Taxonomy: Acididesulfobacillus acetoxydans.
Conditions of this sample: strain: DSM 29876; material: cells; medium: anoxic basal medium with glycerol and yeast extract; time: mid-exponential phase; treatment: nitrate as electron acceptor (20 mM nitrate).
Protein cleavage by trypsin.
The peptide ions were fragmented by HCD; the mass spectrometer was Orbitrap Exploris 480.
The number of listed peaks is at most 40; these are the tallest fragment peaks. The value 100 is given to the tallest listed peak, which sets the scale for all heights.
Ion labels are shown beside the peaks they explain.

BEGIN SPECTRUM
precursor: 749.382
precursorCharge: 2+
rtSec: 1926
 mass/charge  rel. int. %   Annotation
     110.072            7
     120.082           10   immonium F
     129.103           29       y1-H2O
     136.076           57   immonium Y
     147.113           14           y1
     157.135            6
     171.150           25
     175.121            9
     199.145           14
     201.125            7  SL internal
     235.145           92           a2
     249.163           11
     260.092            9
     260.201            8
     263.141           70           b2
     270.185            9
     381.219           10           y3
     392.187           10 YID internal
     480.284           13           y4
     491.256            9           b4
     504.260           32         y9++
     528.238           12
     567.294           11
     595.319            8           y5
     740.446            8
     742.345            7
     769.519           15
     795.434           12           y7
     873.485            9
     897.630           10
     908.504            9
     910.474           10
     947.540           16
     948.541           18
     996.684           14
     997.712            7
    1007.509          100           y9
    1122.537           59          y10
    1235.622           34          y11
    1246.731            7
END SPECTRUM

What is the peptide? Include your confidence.
VYIDPDSLDVSFK
Chance of being right: 99%
Competing matches: none

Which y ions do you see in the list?
y1, y3, y4, y5, y7, y9, y10 and y11.

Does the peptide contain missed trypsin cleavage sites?
Missed cleavages: none.

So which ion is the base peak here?
That's y9 at m/z 1007.509, in other words the last 9 residues (PDSLDVSFK), charge 1+.

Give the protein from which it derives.
2Fe-2S ferredoxin-type iron-sulfur binding domain protein (DEACI_1302, A0A8S0WPD4), residues 426 to 438.